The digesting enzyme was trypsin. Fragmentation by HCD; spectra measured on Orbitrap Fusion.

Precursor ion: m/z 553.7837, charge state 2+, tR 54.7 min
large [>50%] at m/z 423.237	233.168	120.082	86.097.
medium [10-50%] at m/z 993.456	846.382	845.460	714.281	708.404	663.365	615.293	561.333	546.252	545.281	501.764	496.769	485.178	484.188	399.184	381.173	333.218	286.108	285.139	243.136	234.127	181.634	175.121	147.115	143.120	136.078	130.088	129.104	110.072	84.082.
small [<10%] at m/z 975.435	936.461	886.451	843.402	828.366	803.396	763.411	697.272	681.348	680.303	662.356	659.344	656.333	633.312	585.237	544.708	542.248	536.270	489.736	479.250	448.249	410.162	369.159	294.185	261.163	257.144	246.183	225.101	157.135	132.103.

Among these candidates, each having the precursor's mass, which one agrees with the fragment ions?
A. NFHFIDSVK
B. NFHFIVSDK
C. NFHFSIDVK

A. For the b and y ions, the match counts are 11 for A, 9 for B and 9 for C.

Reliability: 99%
Assigned peaks:
  84.082 imm. K-NH3
  86.097 imm. L/I
  110.072 imm. H
  120.082 imm. F
  129.104 y1-H2O
  130.088 y1-NH3
  147.115 y1
  233.168 int FI-CO
  234.127 a2
  246.183 y2
  257.144 int FH-CO
  261.163 int FI
  285.139 int FH
  333.218 y3
  381.173 b3-H2O
  399.184 b3
  423.237 y7++
  448.249 y4
  496.769 y8++
  545.281 parent-NH3++
  546.252 b4
  561.333 y5
  659.344 b5
  708.404 y6
  843.402 b7-H2O
  845.460 y7